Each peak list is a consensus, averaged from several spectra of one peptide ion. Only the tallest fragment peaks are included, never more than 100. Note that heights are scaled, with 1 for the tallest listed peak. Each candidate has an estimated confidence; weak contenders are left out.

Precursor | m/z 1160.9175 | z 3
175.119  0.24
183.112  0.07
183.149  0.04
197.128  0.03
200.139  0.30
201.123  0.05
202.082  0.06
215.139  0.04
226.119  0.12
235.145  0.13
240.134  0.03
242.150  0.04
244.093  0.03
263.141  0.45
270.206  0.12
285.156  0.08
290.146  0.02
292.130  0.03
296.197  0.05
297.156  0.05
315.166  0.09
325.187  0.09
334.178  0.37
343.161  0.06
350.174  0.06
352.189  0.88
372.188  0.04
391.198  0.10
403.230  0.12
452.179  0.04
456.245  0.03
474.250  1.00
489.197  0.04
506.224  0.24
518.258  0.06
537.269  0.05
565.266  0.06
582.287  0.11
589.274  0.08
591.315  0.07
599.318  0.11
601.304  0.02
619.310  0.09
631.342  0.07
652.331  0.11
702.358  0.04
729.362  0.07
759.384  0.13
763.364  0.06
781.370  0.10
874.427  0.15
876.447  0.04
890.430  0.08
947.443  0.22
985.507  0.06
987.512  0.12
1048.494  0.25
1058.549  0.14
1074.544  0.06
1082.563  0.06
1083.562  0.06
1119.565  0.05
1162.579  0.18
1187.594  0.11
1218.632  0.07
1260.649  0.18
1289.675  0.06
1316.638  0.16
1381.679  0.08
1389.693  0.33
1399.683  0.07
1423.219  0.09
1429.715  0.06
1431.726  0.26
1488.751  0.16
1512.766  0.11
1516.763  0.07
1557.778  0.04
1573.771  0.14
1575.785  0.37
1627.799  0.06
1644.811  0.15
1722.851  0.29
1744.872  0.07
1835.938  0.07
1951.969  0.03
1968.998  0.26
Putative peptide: NLYDLPPEEAKEIPQVAGSLEEALNELDLDR (prob. 99%)
Modifications: none | Molecular formula: C152H242N38O55 | Cleavages seen: 19 of 30
Peak identities: y1 (175.119), a2 (200.139), y2 (290.146), int(VAGS) (315.166), int(PQV) (325.187), b3 (391.198), y3 (403.230), b4-NH3 (489.197), b4 (506.224), y4 (518.258), a5 (591.315), b5-H2O (601.304), b5 (619.310), y5 (631.342), int(PPEEAK) (652.331), y7 (874.427), y8 (987.512), y9 (1058.549), b20-NH3++ (1074.544), y10 (1187.594), y11 (1316.638), b12-H2O (1381.679), b12 (1399.683), y26-NH3++ (1423.219), y12 (1429.715), y26++ (1431.726), b13 (1512.766), y13 (1516.763), y14 (1573.771), y15-NH3 (1627.799), y15 (1644.811), y18-NH3 (1951.969), y18 (1968.998)

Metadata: Species of origin: Escherichia coli. Method used for fragmentation: HCD.